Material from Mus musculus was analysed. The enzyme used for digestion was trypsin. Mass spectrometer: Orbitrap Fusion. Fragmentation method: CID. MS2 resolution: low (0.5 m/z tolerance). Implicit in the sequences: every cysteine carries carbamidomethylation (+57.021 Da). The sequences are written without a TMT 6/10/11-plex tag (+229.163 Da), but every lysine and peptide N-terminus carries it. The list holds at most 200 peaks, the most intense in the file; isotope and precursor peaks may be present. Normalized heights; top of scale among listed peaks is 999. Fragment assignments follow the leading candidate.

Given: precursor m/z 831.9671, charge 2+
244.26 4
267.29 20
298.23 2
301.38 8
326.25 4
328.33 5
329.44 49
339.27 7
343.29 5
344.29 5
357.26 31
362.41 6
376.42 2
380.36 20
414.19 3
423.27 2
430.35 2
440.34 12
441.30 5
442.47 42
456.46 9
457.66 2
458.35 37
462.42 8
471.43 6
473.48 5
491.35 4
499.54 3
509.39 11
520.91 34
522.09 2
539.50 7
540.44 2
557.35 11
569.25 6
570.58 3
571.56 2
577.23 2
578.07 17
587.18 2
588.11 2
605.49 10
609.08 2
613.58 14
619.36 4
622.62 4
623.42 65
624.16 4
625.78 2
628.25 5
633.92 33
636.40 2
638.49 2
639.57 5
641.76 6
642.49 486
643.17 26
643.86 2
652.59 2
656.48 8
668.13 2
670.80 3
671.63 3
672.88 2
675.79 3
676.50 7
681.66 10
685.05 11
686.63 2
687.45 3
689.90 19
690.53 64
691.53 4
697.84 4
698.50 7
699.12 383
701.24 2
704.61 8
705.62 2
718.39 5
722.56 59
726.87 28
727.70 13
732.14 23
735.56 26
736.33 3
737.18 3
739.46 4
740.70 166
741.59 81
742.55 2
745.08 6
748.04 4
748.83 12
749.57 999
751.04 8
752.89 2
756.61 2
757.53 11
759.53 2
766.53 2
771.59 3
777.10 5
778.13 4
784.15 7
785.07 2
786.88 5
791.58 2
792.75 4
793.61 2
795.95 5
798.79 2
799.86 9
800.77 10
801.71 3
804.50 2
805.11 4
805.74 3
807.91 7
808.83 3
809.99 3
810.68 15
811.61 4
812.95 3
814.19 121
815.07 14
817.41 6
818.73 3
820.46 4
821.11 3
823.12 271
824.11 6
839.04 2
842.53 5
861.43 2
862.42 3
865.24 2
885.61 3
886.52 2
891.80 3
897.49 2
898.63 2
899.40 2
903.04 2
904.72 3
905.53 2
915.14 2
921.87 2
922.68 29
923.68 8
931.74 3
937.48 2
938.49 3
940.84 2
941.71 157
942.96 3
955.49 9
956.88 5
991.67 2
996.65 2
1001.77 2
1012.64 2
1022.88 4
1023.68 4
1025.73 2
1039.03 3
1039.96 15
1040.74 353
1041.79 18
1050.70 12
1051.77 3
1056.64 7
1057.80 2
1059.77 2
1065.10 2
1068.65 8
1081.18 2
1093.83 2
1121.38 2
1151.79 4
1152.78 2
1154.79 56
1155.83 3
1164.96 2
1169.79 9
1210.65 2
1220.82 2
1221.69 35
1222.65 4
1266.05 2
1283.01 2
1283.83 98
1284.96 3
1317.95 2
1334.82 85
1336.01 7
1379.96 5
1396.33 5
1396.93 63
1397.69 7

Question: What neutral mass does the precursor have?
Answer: Neutral mass: 1661.920 Da; formula: (m/z − 1.00728) × 2.

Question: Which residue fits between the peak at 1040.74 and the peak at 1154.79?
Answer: The match is asparagine (N): gap 114.05, residue mass 114.04.

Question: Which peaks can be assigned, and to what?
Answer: 623.42 y5; 722.56 y6; 922.68 y8; 1221.69 y11; 1334.82 y12; 329.44 b1; 442.47 b2; 741.59 b5; 941.71 b7; 1040.74 b8; 1154.79 b9; 1283.83 b10; 1396.93 b11; 823.12 precursor-H2O^2; 742.55 b5+i; 1041.79 b8+i; 1155.83 b9+i; 1222.65 y11+i; 1284.96 b10+i; 1336.01 y12+i

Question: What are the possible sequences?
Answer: {"VIGNQSLVNELTF": 0.99}

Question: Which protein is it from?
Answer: Delta(3,5)-Delta(2,4)-dienoyl-CoA isomerase, mitochondrial (Ech1, O35459), residues 214 to 226.

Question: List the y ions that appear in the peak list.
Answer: y5, y6, y8, y11 and y12.